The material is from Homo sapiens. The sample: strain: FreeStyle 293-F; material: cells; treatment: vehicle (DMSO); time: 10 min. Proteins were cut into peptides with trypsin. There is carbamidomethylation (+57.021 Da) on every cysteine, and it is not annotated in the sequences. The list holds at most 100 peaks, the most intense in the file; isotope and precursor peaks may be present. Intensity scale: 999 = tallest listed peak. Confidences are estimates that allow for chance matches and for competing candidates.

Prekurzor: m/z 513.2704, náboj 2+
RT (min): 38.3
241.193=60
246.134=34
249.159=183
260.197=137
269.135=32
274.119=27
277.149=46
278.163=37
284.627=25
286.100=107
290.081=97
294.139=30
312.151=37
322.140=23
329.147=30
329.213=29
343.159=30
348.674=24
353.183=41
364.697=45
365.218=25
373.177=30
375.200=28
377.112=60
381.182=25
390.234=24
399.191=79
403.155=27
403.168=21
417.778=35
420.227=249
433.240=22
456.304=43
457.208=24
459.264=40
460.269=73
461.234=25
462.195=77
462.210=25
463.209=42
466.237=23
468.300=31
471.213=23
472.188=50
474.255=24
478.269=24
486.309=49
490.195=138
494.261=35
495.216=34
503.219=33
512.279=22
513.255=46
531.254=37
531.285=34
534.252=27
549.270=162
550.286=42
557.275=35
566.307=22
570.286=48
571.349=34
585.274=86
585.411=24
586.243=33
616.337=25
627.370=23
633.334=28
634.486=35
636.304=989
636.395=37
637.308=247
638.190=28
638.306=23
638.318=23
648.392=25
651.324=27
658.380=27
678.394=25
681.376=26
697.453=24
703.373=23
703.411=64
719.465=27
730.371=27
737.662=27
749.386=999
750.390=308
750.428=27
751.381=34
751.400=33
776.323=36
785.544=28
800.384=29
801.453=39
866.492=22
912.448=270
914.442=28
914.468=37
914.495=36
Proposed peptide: LYISECLK
Probability correct: 0.99
Competing matches: none close
Modifications: only the fixed ones
Molecular formula: C46H76N10O14S
Precursor mass error: -0.1 ppm
Backbone bonds with an ion: 6 of 7
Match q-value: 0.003
Protein match: Actin-related protein 2/3 complex subunit 3 (ARPC3, O15145)
Residues: 73-80
Specificity: one end was not made by the enzyme
Order taken from the database: L7-K8
Ion assignments: 749.386 y6 | 636.304 y5 | 750.390 y6 M+1 | 912.448 y7 | 420.227 y3 | 637.308 y5 M+1 | 249.159 a2 | 549.270 y4 | 490.195 int ISEC | 260.197 y2 | 290.081 int EC | 377.112 int SEC | 459.264 b4-H2O | 531.254 y4-H2O | 375.200 y6(2+) | 390.234 b3 | 638.306 y5 M+2 | 403.168 int ECL